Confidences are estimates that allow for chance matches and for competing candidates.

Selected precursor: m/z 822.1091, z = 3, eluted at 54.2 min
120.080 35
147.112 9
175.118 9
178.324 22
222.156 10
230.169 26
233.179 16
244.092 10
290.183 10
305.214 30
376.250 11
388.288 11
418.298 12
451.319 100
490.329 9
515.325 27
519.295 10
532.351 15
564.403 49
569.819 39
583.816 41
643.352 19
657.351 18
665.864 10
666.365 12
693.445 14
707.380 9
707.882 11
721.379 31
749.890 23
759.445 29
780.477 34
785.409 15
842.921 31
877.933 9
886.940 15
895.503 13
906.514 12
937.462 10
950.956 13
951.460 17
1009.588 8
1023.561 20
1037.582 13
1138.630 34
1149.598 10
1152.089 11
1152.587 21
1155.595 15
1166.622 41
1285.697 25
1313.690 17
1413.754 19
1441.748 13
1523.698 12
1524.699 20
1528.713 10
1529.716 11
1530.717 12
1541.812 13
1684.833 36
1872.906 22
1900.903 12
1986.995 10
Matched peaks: y1 +K(+304.21) at 451.319, y2 +I at 564.403, y3 +E at 693.445, y4 +S at 780.477, y5 +D at 895.503, y7 +GA at 1023.561, b1 +(+304.21)-A at 376.250, b2 +R at 532.351, b6 at 1037.582, b6++ at 519.295, b7 +E at 1166.622, b7++ at 583.816, b8 +F at 1313.690, b8++ at 657.351, b9 +Q at 1441.748, b9++ at 721.379, b10++ +G at 749.890, b11++ +A at 785.409, b12 +D at 1684.833, b12++ at 842.921, b14 +SE at 1900.903, b14++ at 950.956, b2-NH3 at 515.325, b4-NH3 at 759.445, b5-NH3 at 906.514, b7-NH3 at 1149.598, a6 at 1009.588, a7 at 1138.630, a8 at 1285.697, a9 at 1413.754, a14 at 1872.906, internal-NE at 244.092, imm. F at 120.080, whole tag at 305.214, b14++ isotope at 951.460
Top hit: (+304.21)-ARPFFNEFQGADSEIK(+304.21) (secure)
Mods: a TMTpro tag on the N-terminus and a TMTpro tag on K16; Formula: C100[13C]14H172N24[15N]4O32; Precursor mass error: +0.5 ppm; Explained intensity: 68%; Protein match: Roundabout homolog 1 (ROBO1, Q9Y6N7); Protein positions: 751-766; Taxon: Homo sapiens; Stretches of unproven order: P3-N6

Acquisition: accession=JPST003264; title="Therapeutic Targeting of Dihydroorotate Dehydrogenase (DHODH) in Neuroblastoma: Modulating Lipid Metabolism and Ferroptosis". The specimen is from Homo sapiens. Sample details: strain: SK-N-BE(2)C; material: cells; medium: DMEM with 10% fetal bovine serum; mixed conditions: Regorafenib vs DMSO vehicle, DHODH shRNA knockdown vs LacZ control; fraction: fraction 7. The proteins underwent trypsin digestion. Instrument used: Orbitrap Fusion Lumos. Fragmentation used: HCD.